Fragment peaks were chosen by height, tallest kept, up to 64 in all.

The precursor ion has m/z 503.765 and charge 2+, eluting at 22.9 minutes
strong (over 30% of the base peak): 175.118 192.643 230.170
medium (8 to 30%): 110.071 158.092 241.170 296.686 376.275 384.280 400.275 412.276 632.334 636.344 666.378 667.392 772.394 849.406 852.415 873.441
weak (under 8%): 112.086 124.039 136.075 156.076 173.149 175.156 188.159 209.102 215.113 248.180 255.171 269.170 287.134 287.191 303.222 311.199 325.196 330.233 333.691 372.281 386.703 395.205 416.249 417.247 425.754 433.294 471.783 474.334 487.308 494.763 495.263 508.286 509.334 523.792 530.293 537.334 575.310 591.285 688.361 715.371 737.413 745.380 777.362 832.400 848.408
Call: [+229.1629]-WNTGGSR (likely)
Interpreted peaks: {"cleaved tag": 230.17, "y(1)": 175.12, "y(1)-NH3": 158.09, "b(5)": 745.38, "y(6)": 591.29, "b(2)": 530.29, "precursor-H2O^2": 494.76, "R-NH3 immonium": 112.09, "b(4)": 688.36, "b(1)": 416.25}

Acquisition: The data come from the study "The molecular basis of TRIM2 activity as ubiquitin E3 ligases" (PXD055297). The study covers Homo sapiens and Mus musculus. The study identifies ubiquitination substrates of the E3 ligase TRIM2 with ubiquitin-specific proximity labelling and TMT proteomics in transfected HEK293-T cells, maps TMEM106B ubiquitination sites and interactors, and profiles the full proteome of wild type versus TRIM2/TRIM3 double knockout mouse stem cell-derived neurons. Conditions of this sample: method: TMT isobaric labelling, high pH reversed-phase fractionation, nanoLC-MS/MS DDA; fraction: fraction 10. The proteins were cleaved with trypsin. Fragmentation by HCD.